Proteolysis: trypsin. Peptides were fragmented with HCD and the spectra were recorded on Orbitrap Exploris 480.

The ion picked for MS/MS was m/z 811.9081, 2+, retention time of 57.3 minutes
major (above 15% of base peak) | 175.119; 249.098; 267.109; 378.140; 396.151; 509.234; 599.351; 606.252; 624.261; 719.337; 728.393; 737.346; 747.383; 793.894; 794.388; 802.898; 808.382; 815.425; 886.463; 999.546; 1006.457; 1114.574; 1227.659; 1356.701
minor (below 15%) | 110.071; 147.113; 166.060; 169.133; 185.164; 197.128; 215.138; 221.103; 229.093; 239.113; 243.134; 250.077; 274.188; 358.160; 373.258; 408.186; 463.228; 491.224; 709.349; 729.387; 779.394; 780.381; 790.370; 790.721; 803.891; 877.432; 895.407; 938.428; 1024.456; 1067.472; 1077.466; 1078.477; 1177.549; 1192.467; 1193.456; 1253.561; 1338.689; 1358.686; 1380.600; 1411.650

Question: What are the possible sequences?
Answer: {"EHELDLASEPEVVR": "99%"}

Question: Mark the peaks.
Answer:
| m/z | ion |
|---|---|
| 267.109 | b_2 |
| 886.463 | y_8 |
| 1356.701 | y_12 |
| 1114.574 | y_10 |
| 815.425 | y_7 |
| 396.151 | b_3 |
| 1227.659 | y_11 |
| 999.546 | y_9 |
| 606.252 | b_5-18 |
| 599.351 | y_5 |
| 802.898 | parent-18^2 |
| 249.098 | b_2-18 |
| 378.140 | b_3-18 |
| 737.346 | b_6 |
| 624.261 | b_5 |
| 747.383 | y_13^2 |
| 808.382 | b_7 |
| 719.337 | b_6-18 |
| 509.234 | b_4 |
| 728.393 | y_6 |
| 175.119 | y_1 |
| 491.224 | b_4-18 |
| 790.370 | b_7-18 |
| 110.071 | immonium H |
| 215.138 | int EL-28 |
| 1024.456 | b_9 |
| 1338.689 | y_12-18 |
| 895.407 | b_8 |
| 274.188 | y_2 |
| 373.258 | y_3 |
| 358.160 | int ELD |
| 239.113 | a_2 |
| 709.349 | a_6 |
| 243.134 | int EL |

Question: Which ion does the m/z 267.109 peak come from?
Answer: The ion at m/z 267.109 is b_2, corresponding to the first 2 residues (EH), charge 1+.

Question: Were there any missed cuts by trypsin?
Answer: No missed sites.